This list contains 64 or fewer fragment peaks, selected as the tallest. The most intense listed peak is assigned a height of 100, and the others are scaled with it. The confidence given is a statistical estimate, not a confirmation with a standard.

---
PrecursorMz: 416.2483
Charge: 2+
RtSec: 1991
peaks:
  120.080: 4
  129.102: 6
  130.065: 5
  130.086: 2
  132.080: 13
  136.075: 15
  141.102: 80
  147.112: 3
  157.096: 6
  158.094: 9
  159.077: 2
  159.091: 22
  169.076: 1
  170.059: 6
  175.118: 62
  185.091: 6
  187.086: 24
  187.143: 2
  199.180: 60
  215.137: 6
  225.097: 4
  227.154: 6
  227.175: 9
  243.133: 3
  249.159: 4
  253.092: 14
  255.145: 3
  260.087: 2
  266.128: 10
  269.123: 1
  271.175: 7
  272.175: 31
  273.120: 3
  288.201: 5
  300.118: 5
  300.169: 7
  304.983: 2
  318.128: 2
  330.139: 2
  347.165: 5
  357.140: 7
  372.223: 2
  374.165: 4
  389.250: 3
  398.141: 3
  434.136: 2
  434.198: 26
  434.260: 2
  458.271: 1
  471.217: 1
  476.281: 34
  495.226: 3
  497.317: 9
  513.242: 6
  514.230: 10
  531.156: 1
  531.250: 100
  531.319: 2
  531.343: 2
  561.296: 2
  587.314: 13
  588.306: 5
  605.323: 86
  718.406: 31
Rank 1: LLESTLR (0.99)
Modified residues: none
Molecular formula: C36H66N10O12
Calculated monoisotopic mass: 830.4862 Da
Bond coverage: 6 of 6
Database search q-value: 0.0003
Taxon: Mus musculus
Precursor neutral mass: 830.482 Da
Peak assignments: 605.323 y5, 175.118 y1, 199.180 a2, 476.281 y4, 718.406 y6, 587.314 y5-H2O, 227.175 b2, 158.094 y1-NH3, 271.175 y2-NH3, 215.137 internal TL, 300.118 internal EST-H2O, 288.201 y2, 243.133 internal LE, 389.250 y3, 372.223 y3-NH3, 318.128 internal EST, 187.143 internal TL-CO, 458.271 y4-H2O

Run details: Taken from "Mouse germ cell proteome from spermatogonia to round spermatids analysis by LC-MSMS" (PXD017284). Sample from Mus musculus. Conditions of this sample: material: male germ cells; fraction: fraction 3. Protease for the digest: trypsin. The fragmentation method was HCD, and the measurements were made on Q Exactive HF.